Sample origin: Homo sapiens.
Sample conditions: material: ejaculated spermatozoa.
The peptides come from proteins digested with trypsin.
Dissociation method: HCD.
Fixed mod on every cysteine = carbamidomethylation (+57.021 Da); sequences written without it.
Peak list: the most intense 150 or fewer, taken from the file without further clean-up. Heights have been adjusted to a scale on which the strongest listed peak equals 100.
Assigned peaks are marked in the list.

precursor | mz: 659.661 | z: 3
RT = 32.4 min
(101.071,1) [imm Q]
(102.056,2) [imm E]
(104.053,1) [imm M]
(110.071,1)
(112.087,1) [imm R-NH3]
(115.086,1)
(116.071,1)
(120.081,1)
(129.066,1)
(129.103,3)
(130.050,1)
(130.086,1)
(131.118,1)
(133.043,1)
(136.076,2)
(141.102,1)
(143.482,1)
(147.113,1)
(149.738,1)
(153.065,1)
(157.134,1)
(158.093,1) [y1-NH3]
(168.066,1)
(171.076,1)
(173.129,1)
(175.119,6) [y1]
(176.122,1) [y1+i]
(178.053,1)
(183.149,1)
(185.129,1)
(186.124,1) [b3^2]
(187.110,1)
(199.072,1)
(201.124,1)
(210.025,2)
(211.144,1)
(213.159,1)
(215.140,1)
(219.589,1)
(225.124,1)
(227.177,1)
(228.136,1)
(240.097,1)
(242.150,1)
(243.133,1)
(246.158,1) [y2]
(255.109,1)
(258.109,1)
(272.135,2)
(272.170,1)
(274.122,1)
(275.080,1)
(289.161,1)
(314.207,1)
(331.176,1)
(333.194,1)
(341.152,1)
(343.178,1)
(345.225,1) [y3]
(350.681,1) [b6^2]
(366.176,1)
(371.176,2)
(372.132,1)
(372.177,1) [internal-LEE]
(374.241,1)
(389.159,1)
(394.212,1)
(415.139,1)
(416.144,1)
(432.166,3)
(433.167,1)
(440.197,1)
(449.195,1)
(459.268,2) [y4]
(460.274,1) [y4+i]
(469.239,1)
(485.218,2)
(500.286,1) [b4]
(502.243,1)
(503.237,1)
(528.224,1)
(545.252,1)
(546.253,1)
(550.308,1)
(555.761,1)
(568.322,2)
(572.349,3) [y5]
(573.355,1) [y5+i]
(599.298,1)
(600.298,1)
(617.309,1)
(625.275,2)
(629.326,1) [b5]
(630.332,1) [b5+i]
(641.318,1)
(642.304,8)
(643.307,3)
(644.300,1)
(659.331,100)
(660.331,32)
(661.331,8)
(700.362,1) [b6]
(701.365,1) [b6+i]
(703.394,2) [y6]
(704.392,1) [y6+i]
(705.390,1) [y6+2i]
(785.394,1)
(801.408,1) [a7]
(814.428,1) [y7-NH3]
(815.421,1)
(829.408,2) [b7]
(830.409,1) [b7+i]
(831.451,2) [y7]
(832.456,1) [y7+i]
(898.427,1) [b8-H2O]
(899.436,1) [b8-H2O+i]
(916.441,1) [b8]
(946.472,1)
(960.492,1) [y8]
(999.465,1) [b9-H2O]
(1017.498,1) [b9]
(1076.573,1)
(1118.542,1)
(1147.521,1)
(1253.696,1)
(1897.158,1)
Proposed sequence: TRLEEAESTEQMINVAR
Confidence: 99%
Lower-ranked matches: none close
Modified residues: none
Share of listed intensity explained: 16%
Source protein: Dynein axonemal heavy chain 6 (DNAH6, Q9C0G6)
Position in protein: 3272-3288
Protein's organism: Homo sapiens
Residues the ladder does not order: T1-L3